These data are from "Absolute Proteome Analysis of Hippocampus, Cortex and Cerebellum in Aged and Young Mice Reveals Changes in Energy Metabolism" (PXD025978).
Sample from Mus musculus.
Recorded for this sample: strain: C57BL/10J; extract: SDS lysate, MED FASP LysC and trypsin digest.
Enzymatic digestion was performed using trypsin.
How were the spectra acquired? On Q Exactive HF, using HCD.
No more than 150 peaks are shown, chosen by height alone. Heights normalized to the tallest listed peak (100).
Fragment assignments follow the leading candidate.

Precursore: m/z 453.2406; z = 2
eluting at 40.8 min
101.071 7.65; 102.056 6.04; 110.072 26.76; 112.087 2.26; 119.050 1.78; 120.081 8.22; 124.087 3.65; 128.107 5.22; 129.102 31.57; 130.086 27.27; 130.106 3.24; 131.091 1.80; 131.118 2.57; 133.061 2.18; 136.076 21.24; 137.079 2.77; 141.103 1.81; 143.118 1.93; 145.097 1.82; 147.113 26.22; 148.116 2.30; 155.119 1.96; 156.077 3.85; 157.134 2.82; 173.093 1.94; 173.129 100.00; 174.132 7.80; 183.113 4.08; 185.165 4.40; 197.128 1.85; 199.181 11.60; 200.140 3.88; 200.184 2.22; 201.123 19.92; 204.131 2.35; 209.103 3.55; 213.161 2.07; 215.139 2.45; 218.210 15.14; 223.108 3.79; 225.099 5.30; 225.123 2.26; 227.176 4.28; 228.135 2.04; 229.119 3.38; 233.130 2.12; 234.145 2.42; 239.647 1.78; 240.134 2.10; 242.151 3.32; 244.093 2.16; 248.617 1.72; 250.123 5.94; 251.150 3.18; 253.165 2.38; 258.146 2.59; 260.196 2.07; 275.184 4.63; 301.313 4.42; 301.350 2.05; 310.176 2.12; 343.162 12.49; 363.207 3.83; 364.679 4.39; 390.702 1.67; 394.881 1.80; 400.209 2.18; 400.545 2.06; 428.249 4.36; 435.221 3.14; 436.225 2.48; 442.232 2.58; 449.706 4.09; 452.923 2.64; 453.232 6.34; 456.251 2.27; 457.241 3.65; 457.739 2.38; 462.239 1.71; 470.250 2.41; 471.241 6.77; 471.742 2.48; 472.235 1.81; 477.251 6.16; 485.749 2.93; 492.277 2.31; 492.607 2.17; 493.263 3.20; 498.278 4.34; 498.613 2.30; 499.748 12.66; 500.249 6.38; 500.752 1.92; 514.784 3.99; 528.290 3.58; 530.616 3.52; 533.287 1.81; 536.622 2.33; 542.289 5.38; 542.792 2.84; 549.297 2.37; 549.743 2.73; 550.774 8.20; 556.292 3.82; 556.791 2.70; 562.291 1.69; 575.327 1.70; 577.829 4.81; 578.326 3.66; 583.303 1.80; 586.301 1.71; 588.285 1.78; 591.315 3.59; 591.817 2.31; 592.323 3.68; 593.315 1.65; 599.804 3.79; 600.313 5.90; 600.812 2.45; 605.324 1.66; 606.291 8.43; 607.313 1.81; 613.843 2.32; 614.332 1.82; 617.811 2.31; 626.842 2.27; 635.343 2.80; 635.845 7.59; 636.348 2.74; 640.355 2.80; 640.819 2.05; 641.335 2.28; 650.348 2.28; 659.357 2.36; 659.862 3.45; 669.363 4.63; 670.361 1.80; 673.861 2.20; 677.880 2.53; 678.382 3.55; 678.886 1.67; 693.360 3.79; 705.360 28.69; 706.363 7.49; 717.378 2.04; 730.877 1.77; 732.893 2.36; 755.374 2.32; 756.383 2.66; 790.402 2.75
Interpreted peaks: y1+ at 147.113, y2+ at 250.123, y3+ at 363.207, y4+ at 477.251, y5+ at 606.291, y6+ at 705.360, b2+ at 201.123, y1-H2O+ at 129.102, y1-NH3+ at 130.086, y5-H2O+ at 588.285, b2-H2O+ at 183.113, a2+ at 173.129, int VEN at 343.162, int VVEN at 442.232, immonium E at 102.056, y1-H2O+ 13C at 130.106, y1-NH3+ 13C at 131.091, y1+ 13C at 148.116, a2+ 13C at 174.132, y6+ 13C at 706.363
Candidate sequences:
- TVVENICK: confident, 99%
Molecular formula: C38H68N10O13S
Calculated mass: 904.4688 Da
Cleavages seen: 6 of 7
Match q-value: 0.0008
Protein match: Nuclear pore complex protein Nup107 (Nup107, Q8BH74)
Residues: 639-646
Organism: Mus musculus
Precursor neutral mass: 904.467 Da
Residues the ladder does not order: T1-V2